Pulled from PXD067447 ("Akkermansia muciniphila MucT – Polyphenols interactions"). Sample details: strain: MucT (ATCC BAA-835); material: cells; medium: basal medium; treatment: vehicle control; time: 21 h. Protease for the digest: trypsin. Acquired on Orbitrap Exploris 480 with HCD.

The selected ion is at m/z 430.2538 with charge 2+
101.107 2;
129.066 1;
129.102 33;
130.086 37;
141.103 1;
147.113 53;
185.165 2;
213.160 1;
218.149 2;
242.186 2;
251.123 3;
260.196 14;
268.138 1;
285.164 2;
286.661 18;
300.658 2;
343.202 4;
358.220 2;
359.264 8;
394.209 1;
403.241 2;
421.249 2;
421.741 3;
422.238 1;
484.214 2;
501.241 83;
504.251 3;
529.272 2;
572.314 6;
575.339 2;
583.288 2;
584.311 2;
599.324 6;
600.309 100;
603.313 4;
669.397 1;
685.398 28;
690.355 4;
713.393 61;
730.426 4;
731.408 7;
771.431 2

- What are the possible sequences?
  AGRTDVLK
Certainty: 99%

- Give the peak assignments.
  101.11 [K immonium] | 129.07 [b2] | 129.10 [y1-H2O] | 130.09 [y1-NH3] | 147.11 [y1] | 185.17 [internal-VL-CO] | 213.16 [internal-VL] | 242.19 [y2-H2O] | 251.12 [b5²⁺] | 260.20 [y2] | 268.14 [b3-NH3] | 285.16 [b3] | 300.66 [b6²⁺] | 359.26 [y3] | 421.25 [precursor-H2O²⁺] | 421.74 [precursor-NH3²⁺] | 484.21 [b5-NH3] | 501.24 [b5] | 572.31 [a6] | 575.34 [y5] | 583.29 [b6-NH3] | 600.31 [b6] | 685.40 [a7] | 713.39 [b7] | 771.43 [y7-NH3]

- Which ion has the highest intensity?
  The ion at m/z 600.309 is b6, corresponding to the first 6 residues (AGRTDV), charge 1+.

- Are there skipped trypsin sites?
  1 in total, after R3.

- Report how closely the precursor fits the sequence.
  By calculation the m/z is 430.2534, which means an error of +0.9 ppm.